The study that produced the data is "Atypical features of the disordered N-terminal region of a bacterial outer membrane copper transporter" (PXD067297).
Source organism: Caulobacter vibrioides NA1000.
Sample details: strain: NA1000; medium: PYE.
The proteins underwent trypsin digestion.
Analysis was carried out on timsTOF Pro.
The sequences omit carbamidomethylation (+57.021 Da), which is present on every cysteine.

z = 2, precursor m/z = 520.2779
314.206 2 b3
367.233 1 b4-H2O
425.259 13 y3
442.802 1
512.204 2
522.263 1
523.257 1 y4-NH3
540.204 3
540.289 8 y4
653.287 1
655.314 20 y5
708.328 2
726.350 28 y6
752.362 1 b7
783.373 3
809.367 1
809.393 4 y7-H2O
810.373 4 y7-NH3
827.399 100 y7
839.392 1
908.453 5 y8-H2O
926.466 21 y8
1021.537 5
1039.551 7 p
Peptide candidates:
- IVTADDHLR	0.99
Mods: none
Explained intensity: 91%
Protein: Succinate--CoA ligase [ADP-forming] subunit beta (sucC, B8GYZ1)
Taxon: Caulobacter vibrioides
Precursor neutral mass: 1038.541 Da
Termini: one end was not made by the enzyme